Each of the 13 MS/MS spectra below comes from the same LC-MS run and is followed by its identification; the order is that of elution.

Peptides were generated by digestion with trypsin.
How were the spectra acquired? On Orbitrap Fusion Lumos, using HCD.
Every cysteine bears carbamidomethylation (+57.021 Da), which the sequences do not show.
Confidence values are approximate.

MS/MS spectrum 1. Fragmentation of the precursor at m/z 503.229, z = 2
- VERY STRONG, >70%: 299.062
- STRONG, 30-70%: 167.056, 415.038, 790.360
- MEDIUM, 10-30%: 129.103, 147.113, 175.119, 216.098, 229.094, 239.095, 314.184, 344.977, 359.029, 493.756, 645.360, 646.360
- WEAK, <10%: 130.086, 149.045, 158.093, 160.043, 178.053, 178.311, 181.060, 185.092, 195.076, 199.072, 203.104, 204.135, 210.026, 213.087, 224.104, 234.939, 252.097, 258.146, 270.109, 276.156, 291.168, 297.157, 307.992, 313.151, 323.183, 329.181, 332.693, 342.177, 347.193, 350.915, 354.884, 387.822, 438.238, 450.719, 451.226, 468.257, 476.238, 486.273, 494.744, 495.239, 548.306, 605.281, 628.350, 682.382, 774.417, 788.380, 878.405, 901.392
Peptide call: SQGQEEAEK, probability 90%
Calculated monoisotopic mass: 1004.4411 Da
Observed mass: 1004.443 Da
Residues the ladder does not order: S1-Q2, G3-Q4
Ion assignments: 147.11 y1 +K, 276.16 y2 +E, 347.19 y3 +A, 476.24 y4 +E, 605.28 y5 +E, 790.36 y7 +GQ, 216.10 b2 +SQ, 129.10 y1-H2O, 130.09 y1-NH3, 258.15 y2-H2O, 329.18 y3-H2O, 901.39 y8-NH3, 199.07 b2-NH3

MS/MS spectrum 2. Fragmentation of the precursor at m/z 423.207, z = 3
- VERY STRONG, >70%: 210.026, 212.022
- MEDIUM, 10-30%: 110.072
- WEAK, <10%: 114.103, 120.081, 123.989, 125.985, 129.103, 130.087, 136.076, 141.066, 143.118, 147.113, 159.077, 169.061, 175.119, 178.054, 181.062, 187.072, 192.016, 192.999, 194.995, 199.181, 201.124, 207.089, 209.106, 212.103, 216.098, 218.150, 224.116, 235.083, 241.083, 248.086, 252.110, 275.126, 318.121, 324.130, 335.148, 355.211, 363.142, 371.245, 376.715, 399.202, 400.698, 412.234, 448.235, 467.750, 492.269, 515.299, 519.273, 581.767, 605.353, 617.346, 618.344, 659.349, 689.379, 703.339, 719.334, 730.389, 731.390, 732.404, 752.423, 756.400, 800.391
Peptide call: EGEEAFIHHAK, probability 90%
Calculated monoisotopic mass: 1266.5993 Da
Observed mass: 1266.599 Da
Residues the ladder does not order: E1-G2
Ion assignments: 147.11 y1 +K, 218.15 y2 +A, 355.21 y3 +H, 492.27 y4 +H, 605.35 y5 +I, 752.42 y6 +F, 376.72 y6 2+, 412.23 y7 2+ +A, 187.07 b2 +EG, 129.10 y1-H2O, 130.09 y1-NH3, 201.12 y2-NH3, 467.75 y8-H2O 2+, 169.06 b2-H2O, 159.08 a2, 110.07 H immonium, 120.08 F immonium

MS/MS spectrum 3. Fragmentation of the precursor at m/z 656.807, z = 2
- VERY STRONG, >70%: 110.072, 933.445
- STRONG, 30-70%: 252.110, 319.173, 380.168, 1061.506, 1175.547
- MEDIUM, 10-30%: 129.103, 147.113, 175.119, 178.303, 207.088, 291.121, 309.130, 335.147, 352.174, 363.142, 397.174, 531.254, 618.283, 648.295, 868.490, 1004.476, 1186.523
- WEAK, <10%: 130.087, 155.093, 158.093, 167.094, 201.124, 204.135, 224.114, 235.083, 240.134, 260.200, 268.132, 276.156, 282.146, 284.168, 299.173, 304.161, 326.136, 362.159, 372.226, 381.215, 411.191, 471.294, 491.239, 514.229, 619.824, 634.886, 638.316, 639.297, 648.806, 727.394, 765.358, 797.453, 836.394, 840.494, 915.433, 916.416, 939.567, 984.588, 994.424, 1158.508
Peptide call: HNGAPAFSPDGSR, probability 99%
Calculated monoisotopic mass: 1311.5956 Da
Observed mass: 1311.599 Da
Residues the ladder does not order: P9-D10, G11-S12
Ion assignments: 175.12 y1 +R, 319.17 y3 +GS, 531.25 y5 +PD, 618.28 y6 +S, 765.36 y7 +F, 836.39 y8 +A, 933.45 y9 +P, 1004.48 y10 +A, 1061.51 y11 +G, 1175.55 y12 +N, 252.11 b2 +HN, 309.13 b3 +G, 380.17 b4 +A, 158.09 y1-NH3, 514.23 y5-NH3, 915.43 y9-H2O, 916.42 y9-NH3, 1158.51 y12-NH3, 235.08 b2-NH3, 291.12 b3-H2O, 362.16 b4-H2O, 363.14 b4-NH3, 224.11 a2, 352.17 a4, 648.30 parent-NH3 2+, 240.13 internal APA, 110.07 H immonium

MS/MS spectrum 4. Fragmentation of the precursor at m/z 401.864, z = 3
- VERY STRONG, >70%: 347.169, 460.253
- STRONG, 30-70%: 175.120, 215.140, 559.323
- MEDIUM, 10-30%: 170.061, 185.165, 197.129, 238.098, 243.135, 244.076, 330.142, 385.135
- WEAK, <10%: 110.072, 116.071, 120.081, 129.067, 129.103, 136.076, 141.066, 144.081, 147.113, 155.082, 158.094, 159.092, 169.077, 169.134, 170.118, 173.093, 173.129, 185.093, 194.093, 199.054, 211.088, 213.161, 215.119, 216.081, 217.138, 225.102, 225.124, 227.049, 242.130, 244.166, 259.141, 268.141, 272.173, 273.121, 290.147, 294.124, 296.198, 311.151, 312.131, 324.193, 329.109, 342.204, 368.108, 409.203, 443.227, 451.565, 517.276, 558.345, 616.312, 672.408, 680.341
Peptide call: SLADHYNIDR, probability 90%
Calculated monoisotopic mass: 1202.5680 Da
Observed mass: 1202.570 Da
Residues the ladder does not order: S1-D4, N7-I8
Ion assignments: 175.12 y1 +R, 290.15 y2 +D, 517.28 y4 +NI, 259.14 y4 2+, 680.34 y5 +Y, 409.20 y6 2+ +H, 158.09 y1-NH3, 273.12 y2-NH3, 173.13 a2, 244.17 a3, 110.07 H immonium, 136.08 Y immonium

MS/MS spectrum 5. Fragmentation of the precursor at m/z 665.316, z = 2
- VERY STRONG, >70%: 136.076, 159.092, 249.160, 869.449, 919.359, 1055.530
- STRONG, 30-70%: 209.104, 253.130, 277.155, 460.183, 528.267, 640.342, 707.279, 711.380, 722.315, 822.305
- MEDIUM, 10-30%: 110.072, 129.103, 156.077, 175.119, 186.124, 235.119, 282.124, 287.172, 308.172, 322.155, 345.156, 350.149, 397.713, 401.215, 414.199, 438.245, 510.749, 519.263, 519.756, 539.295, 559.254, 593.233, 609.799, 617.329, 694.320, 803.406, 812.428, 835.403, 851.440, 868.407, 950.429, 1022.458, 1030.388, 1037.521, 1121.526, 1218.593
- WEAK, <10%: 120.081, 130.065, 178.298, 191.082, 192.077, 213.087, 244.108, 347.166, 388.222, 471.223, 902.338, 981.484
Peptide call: AHVGLAFDGDGDR, probability 90%
Calculated monoisotopic mass: 1328.6109 Da
Observed mass: 1328.617 Da
Residues the ladder does not order: A1-H2, G4-D10, G11-D12
Ion assignments: 175.12 y1 +R, 347.17 y3 +GD, 1022.46 y10, 1121.53 y11 +V, 209.10 b2 +AH, 308.17 b3 +V, 110.07 H immonium, 120.08 F immonium

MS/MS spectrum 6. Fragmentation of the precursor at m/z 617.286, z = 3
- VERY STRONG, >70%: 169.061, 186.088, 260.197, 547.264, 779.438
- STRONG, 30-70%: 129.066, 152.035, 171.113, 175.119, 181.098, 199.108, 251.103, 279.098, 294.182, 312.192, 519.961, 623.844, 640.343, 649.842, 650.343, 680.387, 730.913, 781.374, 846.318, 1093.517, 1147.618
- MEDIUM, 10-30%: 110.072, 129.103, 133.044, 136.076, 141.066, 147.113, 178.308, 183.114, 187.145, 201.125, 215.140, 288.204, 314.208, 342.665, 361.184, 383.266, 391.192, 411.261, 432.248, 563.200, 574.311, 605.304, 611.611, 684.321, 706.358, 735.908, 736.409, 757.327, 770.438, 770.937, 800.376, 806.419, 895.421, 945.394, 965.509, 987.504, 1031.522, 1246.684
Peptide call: DYLNHNPTNPHWADR, probability 99%
Calculated monoisotopic mass: 1848.8292 Da
Observed mass: 1848.836 Da
Residues the ladder does not order: D1-Y2, L3-N6, P7-T8, A13-D14
Ion assignments: 175.12 y1 +R, 361.18 y3 +AD, 181.10 y3 2+, 547.26 y4 +W, 684.32 y5 +H, 342.67 y5 2+, 781.37 y6 +P, 391.19 y6 2+, 895.42 y7 +N, 1093.52 y9 +PT, 279.10 b2 +DY, 757.33 b6, 251.10 a2, 611.61 parent-NH3 3+, 110.07 H immonium, 136.08 Y immonium

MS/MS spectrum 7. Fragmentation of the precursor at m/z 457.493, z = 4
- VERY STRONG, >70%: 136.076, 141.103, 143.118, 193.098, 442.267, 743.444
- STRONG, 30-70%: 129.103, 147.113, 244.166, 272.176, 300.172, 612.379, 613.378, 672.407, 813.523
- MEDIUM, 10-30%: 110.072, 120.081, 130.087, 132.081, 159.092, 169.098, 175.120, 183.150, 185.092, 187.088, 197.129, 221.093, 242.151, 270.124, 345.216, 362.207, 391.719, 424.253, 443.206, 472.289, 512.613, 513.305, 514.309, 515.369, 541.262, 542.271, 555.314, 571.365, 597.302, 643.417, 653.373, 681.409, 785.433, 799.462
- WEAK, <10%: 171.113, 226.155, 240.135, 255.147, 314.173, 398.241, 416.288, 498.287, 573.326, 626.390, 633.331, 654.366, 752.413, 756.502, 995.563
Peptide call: GYAPAEKDPISFHAVPK, probability 90%
Calculated monoisotopic mass: 1825.9363 Da
Observed mass: 1825.943 Da
Residues the ladder does not order: G1-Y2, P4-D8, P9-I10, S11-V15
Ion assignments: 147.11 y1 +K, 244.17 y2 +P, 785.43 y7, 995.56 y9 +PI, 498.29 y9 2+, 512.61 y14 3+, 221.09 b2 +GY, 129.10 y1-H2O, 130.09 y1-NH3, 226.16 y2-H2O, 193.10 a2, 240.14 internal APA, 443.21 internal SFHA, 541.26 internal PAEKD, 110.07 H immonium, 120.08 F immonium, 136.08 Y immonium
Likely interfering peptide: VGLQVVAVK (2+), giving 398.24 b4, 416.29 y4, 643.42 y6, 756.50 y7, 813.52 y8

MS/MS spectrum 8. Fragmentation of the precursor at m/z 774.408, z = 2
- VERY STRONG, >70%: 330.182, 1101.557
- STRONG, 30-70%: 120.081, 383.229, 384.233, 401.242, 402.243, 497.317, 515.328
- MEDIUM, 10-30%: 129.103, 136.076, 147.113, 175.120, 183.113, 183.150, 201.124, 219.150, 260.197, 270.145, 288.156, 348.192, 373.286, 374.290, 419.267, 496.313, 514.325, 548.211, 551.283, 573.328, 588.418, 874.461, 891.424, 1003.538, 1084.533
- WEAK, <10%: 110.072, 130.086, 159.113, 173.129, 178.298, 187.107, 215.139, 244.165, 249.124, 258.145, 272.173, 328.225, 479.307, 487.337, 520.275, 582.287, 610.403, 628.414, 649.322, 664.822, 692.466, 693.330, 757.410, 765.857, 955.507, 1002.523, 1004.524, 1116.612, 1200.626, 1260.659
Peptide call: VTFVPINQESNATK, probability 99%
Calculated monoisotopic mass: 1546.7991 Da
Observed mass: 1546.801 Da
Residues the ladder does not order: V1-T2, P5-I6, N7-Q8, S10-T13
Ion assignments: 147.11 y1 +K, 520.28 y5, 649.32 y6 +E, 891.42 y8 +NQ, 1101.56 y10 +PI, 551.28 y10 2+, 1200.63 y11 +V, 201.12 b2 +VT, 348.19 b3 +F, 129.10 y1-H2O, 130.09 y1-NH3, 1084.53 y10-NH3, 183.11 b2-H2O, 330.18 b3-H2O, 173.13 a2, 582.29 internal PINQE, 120.08 F immonium

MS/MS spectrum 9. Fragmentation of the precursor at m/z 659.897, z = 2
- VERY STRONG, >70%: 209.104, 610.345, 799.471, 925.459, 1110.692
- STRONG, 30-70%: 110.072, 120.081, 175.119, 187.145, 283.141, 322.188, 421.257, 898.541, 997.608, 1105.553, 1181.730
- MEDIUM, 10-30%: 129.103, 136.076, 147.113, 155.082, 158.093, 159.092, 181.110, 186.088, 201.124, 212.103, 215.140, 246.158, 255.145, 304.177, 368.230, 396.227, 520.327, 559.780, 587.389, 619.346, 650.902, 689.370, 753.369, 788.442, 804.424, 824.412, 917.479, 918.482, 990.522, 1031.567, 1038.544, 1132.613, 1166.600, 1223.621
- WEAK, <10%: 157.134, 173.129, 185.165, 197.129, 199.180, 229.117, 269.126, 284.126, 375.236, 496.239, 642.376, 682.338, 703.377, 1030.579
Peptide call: HAIVVPDLSLVR, probability 99%
Calculated monoisotopic mass: 1317.7769 Da
Observed mass: 1317.779 Da
Residues the ladder does not order: P6-D7, L8-V11
Ion assignments: 175.12 y1 +R, 587.39 y5, 799.47 y7 +PD, 898.54 y8 +V, 997.61 y9 +V, 1110.69 y10 +I, 1181.73 y11 +A, 209.10 b2 +HA, 322.19 b3 +I, 421.26 b4 +V, 520.33 b5 +V, 158.09 y1-NH3, 304.18 b3-H2O, 181.11 a2, 173.13 internal LS-CO, 197.13 internal VP, 201.12 internal LS, 229.12 internal DL, 110.07 H immonium

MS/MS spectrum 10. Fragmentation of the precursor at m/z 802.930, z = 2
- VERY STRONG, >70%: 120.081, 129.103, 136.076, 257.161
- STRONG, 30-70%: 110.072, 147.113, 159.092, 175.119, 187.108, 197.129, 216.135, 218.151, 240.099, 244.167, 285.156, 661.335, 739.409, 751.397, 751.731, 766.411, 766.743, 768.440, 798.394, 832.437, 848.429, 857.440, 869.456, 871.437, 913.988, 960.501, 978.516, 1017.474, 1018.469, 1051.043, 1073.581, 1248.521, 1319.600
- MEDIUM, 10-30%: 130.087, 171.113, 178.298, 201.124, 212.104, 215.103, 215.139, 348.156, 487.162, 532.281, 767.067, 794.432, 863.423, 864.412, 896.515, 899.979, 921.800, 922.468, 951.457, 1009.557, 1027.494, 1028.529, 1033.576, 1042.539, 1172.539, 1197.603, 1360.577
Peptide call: AFELAIQPVQM(+15.99)VSR, probability 90%
Calculated monoisotopic mass: 1603.8392 Da
Observed mass: 1603.845 Da
Residues the ladder does not order: A1-E3, L4-A5, P8-S13
Ion assignments: 175.12 y1 +R, 832.44 y7, 960.50 y8 +Q, 1073.58 y9 +I, 348.16 b3 +AFE, 532.28 b5 +LA, 768.44 y7-CH4SO, 120.08 F immonium

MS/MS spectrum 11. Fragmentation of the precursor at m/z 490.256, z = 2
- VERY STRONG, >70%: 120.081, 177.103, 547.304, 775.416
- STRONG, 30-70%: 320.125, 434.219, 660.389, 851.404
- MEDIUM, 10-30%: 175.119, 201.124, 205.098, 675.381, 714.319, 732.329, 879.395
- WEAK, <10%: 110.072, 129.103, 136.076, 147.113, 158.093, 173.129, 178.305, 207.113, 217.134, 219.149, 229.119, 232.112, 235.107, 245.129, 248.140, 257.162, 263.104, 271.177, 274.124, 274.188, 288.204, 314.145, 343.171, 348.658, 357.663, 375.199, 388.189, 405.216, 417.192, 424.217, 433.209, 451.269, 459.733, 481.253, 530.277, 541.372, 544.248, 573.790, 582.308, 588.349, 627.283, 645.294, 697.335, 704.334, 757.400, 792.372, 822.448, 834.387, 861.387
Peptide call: GFDILCVR, probability 99%
Calculated monoisotopic mass: 978.4957 Da
Observed mass: 978.497 Da
Residues the ladder does not order: G1-F2
Ion assignments: 175.12 y1 +R, 274.19 y2 +V, 434.22 y3 +C, 547.30 y4 +L, 660.39 y5 +I, 775.42 y6 +D, 205.10 b2 +GF, 320.13 b3 +D, 433.21 b4 +I, 158.09 y1-NH3, 257.16 y2-NH3, 417.19 y3-NH3, 530.28 y4-NH3, 757.40 y6-H2O, 177.10 a2, 405.22 a4, 481.25 parent-H2O 2+, 201.12 internal DI-CO, 229.12 internal DI, 235.11 internal FD-CO, 263.10 internal FD, 274.12 internal LC, 120.08 F immonium

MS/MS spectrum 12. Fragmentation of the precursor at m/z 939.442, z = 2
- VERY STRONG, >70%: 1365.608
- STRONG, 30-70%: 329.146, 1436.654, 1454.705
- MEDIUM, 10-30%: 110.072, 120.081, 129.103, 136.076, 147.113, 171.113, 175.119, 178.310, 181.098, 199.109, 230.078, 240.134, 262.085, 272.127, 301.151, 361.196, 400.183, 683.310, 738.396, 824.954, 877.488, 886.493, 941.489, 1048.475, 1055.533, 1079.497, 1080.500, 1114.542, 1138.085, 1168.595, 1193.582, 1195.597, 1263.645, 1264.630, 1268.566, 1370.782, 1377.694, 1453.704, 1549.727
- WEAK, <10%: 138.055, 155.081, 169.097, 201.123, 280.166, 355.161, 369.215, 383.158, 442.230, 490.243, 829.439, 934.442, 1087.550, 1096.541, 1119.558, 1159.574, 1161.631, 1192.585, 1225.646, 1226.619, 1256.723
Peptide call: DGGVIAPGYNSELDEWR, probability 99%
Calculated monoisotopic mass: 1876.8592 Da
Observed mass: 1876.869 Da
Residues the ladder does not order: D1-G3, G8-Y9, S11-D14
Ion assignments: 175.12 y1 +R, 361.20 y2 +W, 490.24 y3 +E, 934.44 y7, 1048.48 y8 +N, 1268.57 y10 +GY, 1365.61 y11 +P, 683.31 y11 2+, 1436.65 y12 +A, 1549.73 y13 +I, 230.08 b3 +DGG, 329.15 b4 +V, 442.23 b5 +I, 301.15 a4, 136.08 Y immonium

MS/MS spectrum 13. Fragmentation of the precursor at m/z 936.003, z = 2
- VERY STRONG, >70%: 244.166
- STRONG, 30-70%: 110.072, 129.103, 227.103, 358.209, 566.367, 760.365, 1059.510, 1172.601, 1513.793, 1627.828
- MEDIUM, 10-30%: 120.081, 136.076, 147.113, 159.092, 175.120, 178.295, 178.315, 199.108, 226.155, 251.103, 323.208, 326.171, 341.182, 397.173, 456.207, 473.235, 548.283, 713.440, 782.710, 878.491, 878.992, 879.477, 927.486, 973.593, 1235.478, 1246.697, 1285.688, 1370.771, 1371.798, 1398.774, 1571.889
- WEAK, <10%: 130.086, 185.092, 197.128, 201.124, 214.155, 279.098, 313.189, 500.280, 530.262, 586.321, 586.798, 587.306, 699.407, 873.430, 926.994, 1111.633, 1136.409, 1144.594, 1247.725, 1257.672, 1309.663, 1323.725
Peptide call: DYLRPDIGEILIDNPK, probability 99%
Calculated monoisotopic mass: 1869.9836 Da
Observed mass: 1869.991 Da
Residues the ladder does not order: L3-R4, P5-D6, I7-E9
Ion assignments: 147.11 y1 +K, 244.17 y2 +P, 358.21 y3 +N, 473.24 y4 +D, 586.32 y5 +I, 699.41 y6 +L, 1111.63 y10, 1323.73 y12 +PD, 878.49 y15 2+ +YLR, 279.10 b2 +DY, 548.28 b4 +LR, 760.37 b6 +PD, 1059.51 b9 +IGE, 530.26 b9 2+, 1172.60 b10 +I, 586.80 b10 2+, 1285.69 b11 +L, 1398.77 b12 +I, 1513.79 b13 +D, 1627.83 b14 +N, 129.10 y1-H2O, 130.09 y1-NH3, 226.16 y2-H2O, 341.18 y3-NH3, 456.21 y4-NH3, 251.10 a2, 1144.59 a10, 1370.77 a12, 926.99 parent-H2O 2+, 927.49 parent-NH3 2+, 326.17 internal PDI, 136.08 Y immonium, 878.99 y15 2+ isotope